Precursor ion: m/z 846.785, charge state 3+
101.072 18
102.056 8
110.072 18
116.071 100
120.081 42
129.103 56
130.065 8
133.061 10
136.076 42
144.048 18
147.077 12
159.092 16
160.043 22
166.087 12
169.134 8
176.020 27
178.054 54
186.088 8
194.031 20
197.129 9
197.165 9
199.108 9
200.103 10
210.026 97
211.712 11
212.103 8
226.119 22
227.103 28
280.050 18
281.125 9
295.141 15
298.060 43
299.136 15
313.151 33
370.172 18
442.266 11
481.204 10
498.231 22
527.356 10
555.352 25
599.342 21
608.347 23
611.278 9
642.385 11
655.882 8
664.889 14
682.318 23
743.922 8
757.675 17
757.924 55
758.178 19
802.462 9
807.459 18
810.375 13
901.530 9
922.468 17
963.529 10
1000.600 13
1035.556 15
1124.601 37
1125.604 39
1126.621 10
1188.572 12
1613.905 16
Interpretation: KVVRGFDVVNTIGEVPTNPSNAQP
Confidence in the match: 0.90
Lower-ranked matches: none found
PTMs: none | Elemental formula: C111H180N32O36 | Theoretical neutral mass: 2537.3238 Da | Explained intensity: 41% | Protein: Peptidyl-prolyl cis-trans isomerase (BOX15_Mlig012324g1, A0A267GXI0) | Position in protein: 179-202 | Taxon: Macrostomum lignano | Precursor neutral mass: 2537.333 Da | Order not fixed by the main ion series: K1-D7, N10-T11, G13-E14, P16-N18, P19-Q23
Peaks accounted for:
101.07 Imm-Q
102.06 Imm-E
116.07 y_1
120.08 Imm-F
226.12 y_2-H2O
227.10 y_2-NH3
281.13 NPS-H2O internal
295.14 PTN-H2O internal
299.14 NPS internal
313.15 PTN internal
370.17 PSNA internal
442.27 b_8-H2O^2
498.23 y_5-H2O
599.34 b_11-H2O^2
608.35 b_11^2
611.28 PTNPSN internal
655.88 b_12-H2O^2
664.89 b_12^2
757.92 b_14^2
802.46 b_7
807.46 b_15^2
810.38 y_8-H2O
901.53 b_8
963.53 b_18^2
1000.60 b_9
1613.91 b_15

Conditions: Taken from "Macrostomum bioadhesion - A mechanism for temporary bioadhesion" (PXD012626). Species: Macrostomum lignano. Sample conditions: strain: DV1; material: tail tissue; extract: deglycosylated. The digest was prepared with Lys-N. The peptide ions were fragmented by HCD; the mass spectrometer was Q Exactive.